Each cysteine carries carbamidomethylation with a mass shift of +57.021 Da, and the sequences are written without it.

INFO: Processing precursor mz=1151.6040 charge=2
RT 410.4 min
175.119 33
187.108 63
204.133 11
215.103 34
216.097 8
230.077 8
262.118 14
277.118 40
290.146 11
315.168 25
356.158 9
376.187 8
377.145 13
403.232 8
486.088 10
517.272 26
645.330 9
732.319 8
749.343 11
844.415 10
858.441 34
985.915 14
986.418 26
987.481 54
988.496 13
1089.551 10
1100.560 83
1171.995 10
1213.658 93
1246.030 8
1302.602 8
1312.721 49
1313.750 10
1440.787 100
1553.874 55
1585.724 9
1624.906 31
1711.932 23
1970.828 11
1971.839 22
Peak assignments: {"y1": 175.119, "y2": 290.146, "y3": 403.232, "y4": 517.272, "y5": 645.330, "y7": 858.441, "y8": 987.481, "y9": 1100.560, "y10": 1213.658, "y11": 1312.721, "y12": 1440.787, "y13": 1553.874, "y14": 1624.906, "y15": 1711.932, "b2": 277.118, "b3": 376.187, "b7": 749.343, "b10": 1089.551, "b7-NH3": 732.319, "b8-H2O": 844.415, "internal NT": 216.097, "internal VNT": 315.168}
Suggested sequence: FEVNTSAIQVLIENVQNLDR
Certainty: almost certain, 99%
Calculated monoisotopic mass: 2301.1965 Da | Mass error: -1.3 ppm | Backbone bonds with an ion: 16 of 19 | Source protein: Clathrin heavy chain (TRIADDRAFT_51044, B3SAN9) | Neutral mass: 2301.193 Da

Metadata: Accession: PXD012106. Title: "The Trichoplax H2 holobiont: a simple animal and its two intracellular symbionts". Origin (species): Trichoplax sp. H2. Recorded for this sample: material: whole animals. Cleavage enzyme: trypsin. How were the spectra acquired? On Q Exactive, using HCD.